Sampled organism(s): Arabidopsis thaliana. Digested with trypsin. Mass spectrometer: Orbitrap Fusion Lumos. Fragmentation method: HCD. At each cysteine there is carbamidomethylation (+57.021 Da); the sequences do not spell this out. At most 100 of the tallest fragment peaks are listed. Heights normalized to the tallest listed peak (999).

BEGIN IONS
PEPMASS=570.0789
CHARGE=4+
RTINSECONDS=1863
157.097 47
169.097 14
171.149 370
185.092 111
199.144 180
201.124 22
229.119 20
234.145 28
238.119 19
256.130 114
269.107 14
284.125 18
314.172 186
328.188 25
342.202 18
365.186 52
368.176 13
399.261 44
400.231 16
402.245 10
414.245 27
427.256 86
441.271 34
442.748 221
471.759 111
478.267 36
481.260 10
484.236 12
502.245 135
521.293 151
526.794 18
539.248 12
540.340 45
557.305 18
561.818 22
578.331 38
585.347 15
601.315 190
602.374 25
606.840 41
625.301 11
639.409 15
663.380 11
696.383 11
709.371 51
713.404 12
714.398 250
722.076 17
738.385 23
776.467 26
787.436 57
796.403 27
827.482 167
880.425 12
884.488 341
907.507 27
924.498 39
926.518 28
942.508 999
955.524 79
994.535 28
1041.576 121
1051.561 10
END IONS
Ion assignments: 400.231 (y3 +PQR), 585.347 (y5 +GK), 713.404 (y6 +Q), 557.305 (y10^2+), 606.840 (y11^2+ +V), 663.380 (y12^2+ +I), 926.518 (y17^2+), 722.076 (y20^3+ +PSK), 696.383 (y6-17)
Likeliest peptide: IPSKPISQTIVEASLQGKPQR
Reliability: 90%
Could also be: -
Modifications: none | Matched intensity: 3% | Bonds covered: 8 of 20 | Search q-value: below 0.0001 | Stretches of unproven order: P2-K4, P5-T9, E12-L15, G17-K18, P19-R21
Looks chimeric with: VVDLIVHMSK [z=2] - 199.144 (b2), 234.145 (y2), 314.172 (b3), 365.186 (y3), 427.256 (b4), 502.245 (y4), 540.340 (b5), 601.315 (y5), 639.409 (b6), 714.398 (y6), 776.467 (b7), 827.482 (y7), 907.507 (b8), 942.508 (y8), 994.535 (b9), 1041.576 (y9)